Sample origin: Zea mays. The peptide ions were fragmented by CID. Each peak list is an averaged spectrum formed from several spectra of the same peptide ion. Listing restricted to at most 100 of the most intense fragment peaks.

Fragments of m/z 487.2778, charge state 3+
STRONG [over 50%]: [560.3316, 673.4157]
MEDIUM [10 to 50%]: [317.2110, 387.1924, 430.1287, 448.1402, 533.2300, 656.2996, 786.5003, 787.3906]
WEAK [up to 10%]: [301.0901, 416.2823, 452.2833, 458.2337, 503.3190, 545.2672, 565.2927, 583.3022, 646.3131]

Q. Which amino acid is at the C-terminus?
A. The residue is lysine (K).

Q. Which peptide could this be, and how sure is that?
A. {"ILC(cam)ASELIGSVIGK": 0.99}

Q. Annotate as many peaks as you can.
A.
560.3316: y6
673.4157: y7
317.2110: y3
656.2996: b6-H2O
448.1402: internal C(cam)ASE
786.5003: y8
787.3906: b7
387.1924: b3
458.2337: b4
503.3190: y5
545.2672: b5
416.2823: y4

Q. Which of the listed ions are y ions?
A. y3, y4, y5, y6, y7 and y8.

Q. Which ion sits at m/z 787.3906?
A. m/z 787.3906 is labelled b7, which refers to the first 7 residues (ILCASEL), charge 1+.

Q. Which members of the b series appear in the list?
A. b3, b4, b5 and b7.